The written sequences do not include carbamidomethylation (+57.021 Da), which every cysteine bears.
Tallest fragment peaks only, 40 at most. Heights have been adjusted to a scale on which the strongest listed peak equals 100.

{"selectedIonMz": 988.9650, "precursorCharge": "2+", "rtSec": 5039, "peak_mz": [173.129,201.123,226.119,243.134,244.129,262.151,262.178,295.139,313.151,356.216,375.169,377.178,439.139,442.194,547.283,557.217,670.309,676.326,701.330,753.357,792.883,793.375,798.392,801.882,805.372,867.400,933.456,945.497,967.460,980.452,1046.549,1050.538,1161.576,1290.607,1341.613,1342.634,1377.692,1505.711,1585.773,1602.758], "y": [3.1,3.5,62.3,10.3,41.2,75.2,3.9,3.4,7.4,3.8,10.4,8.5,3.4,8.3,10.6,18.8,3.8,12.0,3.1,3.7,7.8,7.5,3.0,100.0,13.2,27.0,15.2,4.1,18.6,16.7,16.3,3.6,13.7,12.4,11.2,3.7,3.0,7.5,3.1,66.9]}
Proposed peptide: [Carbamyl]-SIMPSQEDIKEEAVDSR, probable, 85%
Chemical formula: C80H133N23O33S
Calculated monoisotopic mass: 1975.9157 Da
Error: -0.1 ppm
Intensity explained: 88%
Backbone bonds with an ion: 12 of 16
From protein: Thypedin (NEMVEDRAFT_v1g238389, A7RHW3)
Position in protein: 222-238
Species: Nematostella vectensis
Precursor neutral mass: 1975.915 Da
Identified fragments: {"262.151": "y2", "377.178": "y3", "547.283": "y5", "676.326": "y6", "805.372": "y7", "933.456": "y8", "1046.549": "y9", "1161.576": "y10", "1290.607": "y11", "1505.711": "y13", "753.357": "y13(2+)", "1602.758": "y14", "801.882": "y14(2+)", "867.400": "y15(2+)", "244.129": "b2", "375.169": "b3", "701.330": "y12-17(2+)", "792.883": "y14-18(2+)", "793.375": "y14-17(2+)", "226.119": "b2-18", "980.452": "parent-17(2+)", "295.139": "int PSQ-18", "313.151": "int PSQ", "442.194": "int PSQE", "557.217": "int PSQED", "670.309": "int PSQEDI"}

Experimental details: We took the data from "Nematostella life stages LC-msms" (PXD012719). The sample under study is from Nematostella vectensis. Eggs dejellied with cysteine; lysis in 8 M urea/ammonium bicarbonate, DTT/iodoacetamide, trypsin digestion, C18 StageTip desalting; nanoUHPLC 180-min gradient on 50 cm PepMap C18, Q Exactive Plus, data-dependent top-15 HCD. The enzyme used for digestion was trypsin. Note that fragmentation was by HCD.